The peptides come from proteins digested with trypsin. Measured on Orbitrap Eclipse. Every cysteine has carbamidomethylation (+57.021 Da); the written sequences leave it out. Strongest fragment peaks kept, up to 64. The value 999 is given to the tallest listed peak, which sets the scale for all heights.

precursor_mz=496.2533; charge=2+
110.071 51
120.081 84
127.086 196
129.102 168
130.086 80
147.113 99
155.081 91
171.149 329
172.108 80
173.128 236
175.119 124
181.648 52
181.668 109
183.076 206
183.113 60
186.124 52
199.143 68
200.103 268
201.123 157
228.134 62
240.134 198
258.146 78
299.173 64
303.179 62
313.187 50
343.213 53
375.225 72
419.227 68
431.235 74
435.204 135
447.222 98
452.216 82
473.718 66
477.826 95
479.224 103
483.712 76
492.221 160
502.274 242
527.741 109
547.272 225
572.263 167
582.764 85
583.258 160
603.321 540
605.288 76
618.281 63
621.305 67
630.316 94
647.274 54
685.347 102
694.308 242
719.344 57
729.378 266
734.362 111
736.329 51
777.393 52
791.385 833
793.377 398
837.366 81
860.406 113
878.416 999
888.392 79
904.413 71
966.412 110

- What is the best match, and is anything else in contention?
  ISGMTAQQR (0.99)

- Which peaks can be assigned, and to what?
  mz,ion
175.12,y(1)
303.18,y(2)
431.24,y(3)
502.27,y(4)
603.32,y(5)
734.36,y(6)
791.39,y(7)
878.42,y(8)
201.12,b(2)
258.15,b(3)
860.41,y(8)-H2O
183.11,b(2)-H2O
240.13,b(3)-H2O
173.13,a(2)
Probably co-isolated: AQVM[Oxidation]GDLDK (2+, m/z 496.74): y(1) 147.11, b(2) 200.10, b(3) 299.17, y(3) 375.23, y(5) 547.27, y(6) 694.31, y(7) 793.38